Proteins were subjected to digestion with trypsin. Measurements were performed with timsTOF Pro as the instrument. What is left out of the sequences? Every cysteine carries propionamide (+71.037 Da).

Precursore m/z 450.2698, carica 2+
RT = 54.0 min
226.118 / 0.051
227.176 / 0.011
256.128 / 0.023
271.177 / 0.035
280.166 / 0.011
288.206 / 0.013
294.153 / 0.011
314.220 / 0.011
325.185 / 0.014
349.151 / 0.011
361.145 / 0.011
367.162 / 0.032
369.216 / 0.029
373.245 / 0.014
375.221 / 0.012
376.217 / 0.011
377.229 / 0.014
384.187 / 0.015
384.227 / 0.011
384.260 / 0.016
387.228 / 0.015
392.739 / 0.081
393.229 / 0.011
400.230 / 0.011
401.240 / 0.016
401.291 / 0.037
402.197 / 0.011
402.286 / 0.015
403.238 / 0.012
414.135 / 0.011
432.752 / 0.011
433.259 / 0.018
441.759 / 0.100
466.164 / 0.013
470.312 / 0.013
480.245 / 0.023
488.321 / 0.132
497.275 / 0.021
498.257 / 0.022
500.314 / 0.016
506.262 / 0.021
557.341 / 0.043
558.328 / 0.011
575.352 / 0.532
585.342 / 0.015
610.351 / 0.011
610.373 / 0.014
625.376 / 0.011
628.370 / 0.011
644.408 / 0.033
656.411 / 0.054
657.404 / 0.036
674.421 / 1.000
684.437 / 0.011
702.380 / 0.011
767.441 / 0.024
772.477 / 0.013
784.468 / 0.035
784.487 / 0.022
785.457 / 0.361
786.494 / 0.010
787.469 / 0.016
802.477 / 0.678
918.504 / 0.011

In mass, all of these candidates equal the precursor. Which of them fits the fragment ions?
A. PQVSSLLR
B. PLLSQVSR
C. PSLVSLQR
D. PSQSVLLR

A
The b and y ion matches total 8 for A, 1 for B, 1 for C and 3 for D.

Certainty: firm, 99%
Ions assigned:
- 226.118: b2+
- 227.176: int LL
- 271.177: y2-NH3+
- 288.206: y2+
- 325.185: b3+
- 384.260: y3-NH3+
- 392.739: y7-H2O++
- 393.229: y7-NH3++
- 401.240: int SSLL
- 401.291: y3+
- 402.197: int QVSS
- 441.759: precursor-NH3++
- 470.312: y4-H2O+
- 488.321: y4+
- 557.341: y5-H2O+
- 558.328: y5-NH3+
- 575.352: y5+
- 656.411: y6-H2O+
- 657.404: y6-NH3+
- 674.421: y6+
- 784.468: y7-H2O+
- 785.457: y7-NH3+
- 802.477: y7+